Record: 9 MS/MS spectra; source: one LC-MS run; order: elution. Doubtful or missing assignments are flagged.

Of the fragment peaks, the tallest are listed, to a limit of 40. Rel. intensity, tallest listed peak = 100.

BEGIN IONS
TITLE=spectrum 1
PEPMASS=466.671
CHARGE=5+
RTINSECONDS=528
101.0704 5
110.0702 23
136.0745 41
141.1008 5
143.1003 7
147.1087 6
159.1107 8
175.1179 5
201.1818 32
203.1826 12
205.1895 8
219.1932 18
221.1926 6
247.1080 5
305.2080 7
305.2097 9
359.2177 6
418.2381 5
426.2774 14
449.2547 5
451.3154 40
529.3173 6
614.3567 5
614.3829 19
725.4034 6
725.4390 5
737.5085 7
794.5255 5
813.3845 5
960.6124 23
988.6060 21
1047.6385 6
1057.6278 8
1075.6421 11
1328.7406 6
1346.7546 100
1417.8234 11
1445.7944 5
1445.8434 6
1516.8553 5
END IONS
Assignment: [iTRAQ8plex]-K[iTRAQ8plex]GGHSVGDVAAQYK[iTRAQ8plex]
Estimated probability: 99%
Theoretical neutral mass: 2328.3318 Da; Explained intensity: 72%; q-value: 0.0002; Measured neutral mass: 2328.319 Da
Peak identities: 1346.7546 [b8] | 136.0745 [Y immonium] | 451.3154 [y1] | 960.6124 [a4] | 110.0702 [H immonium] | 988.6060 [b4] | 614.3829 [y2] | 426.2774 [b3++] | 1075.6421 [b5] | 1417.8234 [a9] | 305.2097 [whole tag] | 1057.6278 [b5-H2O] | 737.5085 [b1] | 359.2177 [b5+++] | 1445.8434 [b9] | 1328.7406 [b8-H2O] | 529.3173 [b5-H2O++] | 725.4034 [y3-NH3] | 1047.6385 [a5] | 1516.8553 [b10] | 101.0704 [Q immonium] | 794.5255 [b2]

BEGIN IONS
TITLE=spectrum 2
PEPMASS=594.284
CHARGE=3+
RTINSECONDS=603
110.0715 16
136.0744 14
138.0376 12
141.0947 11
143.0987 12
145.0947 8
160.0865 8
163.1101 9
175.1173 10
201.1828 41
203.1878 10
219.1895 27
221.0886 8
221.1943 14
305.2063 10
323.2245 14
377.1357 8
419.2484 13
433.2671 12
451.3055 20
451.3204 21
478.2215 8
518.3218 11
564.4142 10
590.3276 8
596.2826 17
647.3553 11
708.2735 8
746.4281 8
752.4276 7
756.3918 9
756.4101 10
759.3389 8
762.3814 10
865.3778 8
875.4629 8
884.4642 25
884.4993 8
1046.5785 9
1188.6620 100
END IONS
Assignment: [iTRAQ8plex]-GGGGGFGGGGGYGGGSYR
Estimated probability: 90%
Theoretical neutral mass: 1779.8232 Da; Explained intensity: 12%; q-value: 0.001; Organism: Arachis hypogaea; Measured neutral mass: 1779.830 Da
Peak identities: 596.2826 [y6] | 136.0744 [Y immonium] | 419.2484 [b2] | 175.1173 [y1] | 759.3389 [y7] | 590.3276 [b5]

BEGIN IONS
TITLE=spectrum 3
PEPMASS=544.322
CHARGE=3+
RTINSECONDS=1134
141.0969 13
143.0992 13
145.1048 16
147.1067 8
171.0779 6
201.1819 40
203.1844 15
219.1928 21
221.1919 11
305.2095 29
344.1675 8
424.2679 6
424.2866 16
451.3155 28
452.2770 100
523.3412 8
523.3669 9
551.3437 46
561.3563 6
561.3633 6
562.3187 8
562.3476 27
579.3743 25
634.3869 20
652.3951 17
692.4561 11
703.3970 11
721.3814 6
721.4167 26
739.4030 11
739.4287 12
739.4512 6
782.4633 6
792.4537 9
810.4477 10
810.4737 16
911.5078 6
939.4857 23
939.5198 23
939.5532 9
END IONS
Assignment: [iTRAQ8plex]-FVTSAEIQK[iTRAQ8plex]
Estimated probability: 99%
Theoretical neutral mass: 1629.9551 Da; Explained intensity: 62%; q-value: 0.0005; Measured neutral mass: 1629.944 Da
Peak identities: 452.2770 [b1] | 551.3437 [b2] | 305.2095 [whole tag] | 451.3155 [y1] | 562.3476 [y2-NH3] | 721.4167 [b4-H2O] | 579.3743 [y2] | 939.5198 [b6] | 634.3869 [b3-H2O] | 652.3951 [b3] | 424.2866 [a1] | 810.4737 [b5] | 739.4287 [b4] | 692.4561 [y3] | 792.4537 [b5-H2O] | 561.3633 [y2-H2O] | 782.4633 [a5] | 911.5078 [a6]

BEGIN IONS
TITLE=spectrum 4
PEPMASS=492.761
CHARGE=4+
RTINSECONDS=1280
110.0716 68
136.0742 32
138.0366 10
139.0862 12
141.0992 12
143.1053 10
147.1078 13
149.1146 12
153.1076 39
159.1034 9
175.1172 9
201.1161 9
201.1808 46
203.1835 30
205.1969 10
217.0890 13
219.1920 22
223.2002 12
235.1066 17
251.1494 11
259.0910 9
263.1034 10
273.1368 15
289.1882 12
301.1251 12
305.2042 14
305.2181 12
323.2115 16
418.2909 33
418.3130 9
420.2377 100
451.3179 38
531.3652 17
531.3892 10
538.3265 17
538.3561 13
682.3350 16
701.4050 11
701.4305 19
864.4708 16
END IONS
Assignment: [iTRAQ8plex]-DFDTAIHYYSK[iTRAQ8plex]
Estimated probability: 99%
Theoretical neutral mass: 1967.0250 Da; Explained intensity: 37%; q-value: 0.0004; Organism: Arachis hypogaea; Measured neutral mass: 1967.015 Da
Peak identities: 420.2377 [b1] | 110.0716 [H immonium] | 451.3179 [y1] | 136.0742 [Y immonium] | 682.3350 [b3] | 864.4708 [y4] | 538.3561 [y2] | 701.4050 [y3]

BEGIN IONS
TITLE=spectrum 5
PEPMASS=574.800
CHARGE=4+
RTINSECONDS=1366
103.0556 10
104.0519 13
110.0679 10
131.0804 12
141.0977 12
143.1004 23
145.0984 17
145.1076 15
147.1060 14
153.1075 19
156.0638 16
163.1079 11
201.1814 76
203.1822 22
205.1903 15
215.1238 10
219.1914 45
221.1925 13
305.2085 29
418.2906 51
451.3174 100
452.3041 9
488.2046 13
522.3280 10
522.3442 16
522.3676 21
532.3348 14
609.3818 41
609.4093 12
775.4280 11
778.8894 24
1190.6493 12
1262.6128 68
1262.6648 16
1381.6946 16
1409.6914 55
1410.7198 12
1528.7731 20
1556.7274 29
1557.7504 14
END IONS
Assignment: [iTRAQ8plex]-INQDTDRDFFMSAK[iTRAQ8plex]
Estimated probability: 99%
Theoretical neutral mass: 2295.1779 Da; Explained intensity: 51%; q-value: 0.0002; Measured neutral mass: 2295.171 Da
Peak identities: 451.3174 [y1] | 1262.6128 [b8] | 1409.6914 [b9] | 418.2906 [b1] | 609.3818 [y3] | 1556.7274 [b10] | 305.2085 [whole tag] | 778.8894 [b10++] | 522.3442 [y2] | 1381.6946 [a9] | 532.3348 [b2] | 488.2046 [DTDR internal] | 104.0519 [M immonium] | 775.4280 [b4]

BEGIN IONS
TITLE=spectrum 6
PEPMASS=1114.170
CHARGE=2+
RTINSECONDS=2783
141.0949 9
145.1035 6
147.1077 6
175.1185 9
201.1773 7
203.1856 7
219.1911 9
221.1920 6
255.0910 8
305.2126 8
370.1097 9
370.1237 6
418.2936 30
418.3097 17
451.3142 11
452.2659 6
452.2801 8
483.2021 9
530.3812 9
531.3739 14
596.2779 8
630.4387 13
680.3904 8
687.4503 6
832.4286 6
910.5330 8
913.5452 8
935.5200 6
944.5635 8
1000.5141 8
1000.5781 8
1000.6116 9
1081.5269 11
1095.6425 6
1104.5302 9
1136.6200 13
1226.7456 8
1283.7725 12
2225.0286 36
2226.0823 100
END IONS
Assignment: [iTRAQ8plex]-ILVGQEGILSTPAVSAVIR
Estimated probability: 90%
Theoretical neutral mass: 2226.3254 Da; Explained intensity: 26%; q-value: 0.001; Organism: Arachis hypogaea; Measured neutral mass: 2226.325 Da
Peak identities: 418.2936 [b1] | 531.3739 [b2] | 630.4387 [b3] | 1283.7725 [y13] | 175.1185 [y1] | 305.2126 [whole tag] | 913.5452 [y9] | 944.5635 [b6] | 1000.5781 [y10] | 1226.7456 [y12] | 1095.6425 [y11-H2O]

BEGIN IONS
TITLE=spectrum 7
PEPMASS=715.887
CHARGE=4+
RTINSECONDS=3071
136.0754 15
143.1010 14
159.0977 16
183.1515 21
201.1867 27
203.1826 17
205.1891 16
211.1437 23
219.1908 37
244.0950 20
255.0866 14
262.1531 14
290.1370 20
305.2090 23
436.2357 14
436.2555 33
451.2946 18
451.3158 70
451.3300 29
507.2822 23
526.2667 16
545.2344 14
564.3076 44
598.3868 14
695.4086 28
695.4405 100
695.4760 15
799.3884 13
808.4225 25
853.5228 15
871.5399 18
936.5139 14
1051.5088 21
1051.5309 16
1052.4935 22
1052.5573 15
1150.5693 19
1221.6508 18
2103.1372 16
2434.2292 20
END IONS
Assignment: [iTRAQ8plex]-MAGPFQDVAFATPIGVTSAPFK[iTRAQ8plex]
Estimated probability: 90%
Theoretical neutral mass: 2859.5454 Da; Explained intensity: 42%; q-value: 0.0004; Organism: Arachis hypogaea; Measured neutral mass: 2859.519 Da
Peak identities: 695.4405 [y3] | 451.3158 [y1] | 564.3076 [b3] | 436.2555 [b1] | 808.4225 [b5] | 305.2090 [whole tag] | 507.2822 [b2] | 1051.5088 [b7] | 1150.5693 [b8] | 853.5228 [y5] | 598.3868 [y2]

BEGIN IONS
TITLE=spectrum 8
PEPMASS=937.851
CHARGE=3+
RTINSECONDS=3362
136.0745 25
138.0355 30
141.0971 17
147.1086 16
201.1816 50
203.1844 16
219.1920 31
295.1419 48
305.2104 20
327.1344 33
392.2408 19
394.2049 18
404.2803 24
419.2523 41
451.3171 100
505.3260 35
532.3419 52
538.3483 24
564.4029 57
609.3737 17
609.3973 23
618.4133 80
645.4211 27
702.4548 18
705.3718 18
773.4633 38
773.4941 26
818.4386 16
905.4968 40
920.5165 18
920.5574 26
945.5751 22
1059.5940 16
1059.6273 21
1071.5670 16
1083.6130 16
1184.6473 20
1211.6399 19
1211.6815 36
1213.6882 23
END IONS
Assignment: [iTRAQ8plex]-SLLPMVNPDDIVFGGWDISK[iTRAQ8plex]
Estimated probability: 60%
Next best: [iTRAQ8plex]-SLLPMVNPDNIVFGGWDISK[iTRAQ8plex] with an M+1 precursor, 25%
Measured neutral mass: 2810.531 Da
Peak identities (first sequence): 451.3171 [y1] | 618.4133 [b3] | 505.3260 [b2] | 538.3483 [y2] | 945.5751 [b6] | 1059.6273 [b7] | 305.2104 [whole tag] | 392.2408 [b1]

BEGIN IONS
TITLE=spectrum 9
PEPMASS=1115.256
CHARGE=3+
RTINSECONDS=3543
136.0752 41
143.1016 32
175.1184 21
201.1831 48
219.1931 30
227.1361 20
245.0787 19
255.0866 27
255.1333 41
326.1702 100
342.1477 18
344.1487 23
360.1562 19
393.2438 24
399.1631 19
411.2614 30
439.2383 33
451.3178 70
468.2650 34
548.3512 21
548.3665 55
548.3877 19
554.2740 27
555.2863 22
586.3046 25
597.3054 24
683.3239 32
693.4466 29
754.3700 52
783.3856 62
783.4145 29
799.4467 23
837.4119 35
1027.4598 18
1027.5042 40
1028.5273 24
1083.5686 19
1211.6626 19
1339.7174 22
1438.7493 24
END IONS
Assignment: [iTRAQ8plex]-YEGEPFLAQVWPGAVNFPDFLNPK[iTRAQ8plex]
Estimated probability: 60%
Measured neutral mass: 3342.746 Da
Peak identities: 451.3178 [y1] | 783.3856 [b4] | 548.3665 [y2] | 136.0752 [Y immonium] | 1027.5042 [b6] | 1438.7493 [b10] | 360.1562 [FPD internal]

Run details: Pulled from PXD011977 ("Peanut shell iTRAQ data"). Organism: Arachis hypogaea. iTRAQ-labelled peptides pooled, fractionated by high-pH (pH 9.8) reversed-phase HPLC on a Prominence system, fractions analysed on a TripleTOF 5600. Sample details: run type: fraction series; material: shell; extract: high-pH reversed-phase peptide fraction; itraq channels: mixed treatment conditions. Digest: trypsin. Which instrument? TripleTOF 5600.